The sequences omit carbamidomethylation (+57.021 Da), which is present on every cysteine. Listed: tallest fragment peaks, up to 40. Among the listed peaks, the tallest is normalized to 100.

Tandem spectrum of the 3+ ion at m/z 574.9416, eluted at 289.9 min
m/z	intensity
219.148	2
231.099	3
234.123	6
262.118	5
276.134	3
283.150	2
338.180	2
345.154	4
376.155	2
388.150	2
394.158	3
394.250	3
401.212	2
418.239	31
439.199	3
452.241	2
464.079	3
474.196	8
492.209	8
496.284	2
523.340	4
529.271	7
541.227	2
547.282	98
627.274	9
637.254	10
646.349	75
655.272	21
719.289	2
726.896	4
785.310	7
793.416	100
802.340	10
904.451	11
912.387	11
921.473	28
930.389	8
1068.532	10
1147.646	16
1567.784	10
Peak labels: 418.239 -> y4, 547.282 -> y5, 646.349 -> y6, 793.416 -> y7, 921.473 -> y8, 1068.532 -> y9, 262.118 -> b2, 492.209 -> b4, 655.272 -> b5, 802.340 -> b6, 930.389 -> b7, 401.212 -> y4-NH3, 529.271 -> y5-H2O, 904.451 -> y8-NH3, 452.241 -> y8-H2O^2+, 345.154 -> b3-H2O, 474.196 -> b4-H2O, 637.254 -> b5-H2O, 785.310 -> b6-NH3, 912.387 -> b7-H2O, 234.123 -> a2, 627.274 -> a5, 231.099 -> int TE, 276.134 -> int FQ, 394.158 -> int TEY, 439.199 -> int YFQ, 541.227 -> int FTEY
Match: NFTEYFQFVEGSVR
Confidence in the match: confident
Mods: none
Error: -1.1 ppm
Intensity explained: 90%
Cleavages seen: 8 of 13
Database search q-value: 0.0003
From protein: Uncharacterized protein (LOC112294821, A9TZZ0)
Position in protein: 120-133
Neutral mass: 1721.803 Da

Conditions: Derived from Physcomitrium patens. Digestion: trypsin. Note that the instrument was LTQ Orbitrap Velos.